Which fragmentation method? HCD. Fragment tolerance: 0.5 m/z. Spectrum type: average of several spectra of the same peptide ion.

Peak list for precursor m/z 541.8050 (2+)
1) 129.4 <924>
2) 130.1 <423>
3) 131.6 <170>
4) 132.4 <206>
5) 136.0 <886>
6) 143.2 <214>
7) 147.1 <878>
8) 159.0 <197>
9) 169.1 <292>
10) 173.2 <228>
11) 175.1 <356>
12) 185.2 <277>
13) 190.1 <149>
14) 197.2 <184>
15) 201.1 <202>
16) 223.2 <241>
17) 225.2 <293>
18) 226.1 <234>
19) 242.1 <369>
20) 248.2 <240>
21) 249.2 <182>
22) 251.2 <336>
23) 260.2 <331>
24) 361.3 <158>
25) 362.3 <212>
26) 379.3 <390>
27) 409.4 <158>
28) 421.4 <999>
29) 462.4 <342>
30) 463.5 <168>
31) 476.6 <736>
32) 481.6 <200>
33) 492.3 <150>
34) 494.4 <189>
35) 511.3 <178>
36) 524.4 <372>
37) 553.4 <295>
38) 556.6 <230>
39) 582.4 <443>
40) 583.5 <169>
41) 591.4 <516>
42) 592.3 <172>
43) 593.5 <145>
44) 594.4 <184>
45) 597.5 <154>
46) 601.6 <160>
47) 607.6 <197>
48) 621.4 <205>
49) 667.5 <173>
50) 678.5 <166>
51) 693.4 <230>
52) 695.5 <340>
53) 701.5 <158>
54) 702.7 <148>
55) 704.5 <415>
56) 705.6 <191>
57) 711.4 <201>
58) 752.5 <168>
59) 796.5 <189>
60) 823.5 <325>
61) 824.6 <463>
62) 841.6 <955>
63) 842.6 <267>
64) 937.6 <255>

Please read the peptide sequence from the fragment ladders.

The precursor, m/z 541.8050 with charge state 2+, has neutral mass 1081.595 Da.

The y ions, taken from the C-terminus, build up from water plus a proton (19.018):
y1 147.1: +128.1 = K/Q
y2 260.2: +113.1 = L/I
y4 462.4: +202.2 = a gap that fits A + M, or C + V, or D + S, or T + T (order open)
y5 591.4: +129.0 = E
y6 704.5: +113.1 = L/I
y7 841.6: +137.1 = H
From: last y ion; to: whole peptide (MH+); difference: 241.0 = a gap that fits K/Q + L/I (order open)

b series, N-terminal residue first, counted from a proton (1.007):
b2 242.1: +241.1 = a gap that fits K/Q + L/I (order open)
b3 379.3: +137.2 = H
b4 492.3: +113.0 = L/I
b5 621.4: +129.1 = E
b6 752.5: +131.1 = M
b7 823.5: +71.0 = A
Subtracting water and the last b ion from MH+: 241.1 = a gap that fits K/Q + L/I (order open)

From these steps alone: [gap 241.1]HLEMAL(K/Q). Mass does not tell L from I, so L stands for either.

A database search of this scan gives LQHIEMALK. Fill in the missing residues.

241.1: LQ, 241.143 by calculation
Its calculated mass is 1081.595 Da, and the precursor gives 1081.595.

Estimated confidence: almost certain, 99%
Peak annotations:
| m/z | ion |
|---|---|
| 147.1 | y1+ |
| 225.2 | b2-NH3+ |
| 242.1 | b2+ |
| 260.2 | y2+ |
| 361.3 | b3-H2O+ |
| 362.3 | b3-NH3+ |
| 379.3 | b3+ |
| 421.4 | y7++ |
| 462.4 | y4+ |
| 492.3 | b4+ |
| 591.4 | y5+ |
| 592.3 | y5+ 13C |
| 621.4 | b5+ |
| 704.5 | y6+ |
| 705.6 | y6+ 13C |
| 752.5 | b6+ |
| 823.5 | b7+ |
| 841.6 | y7+ |
| 842.6 | y7+ 13C |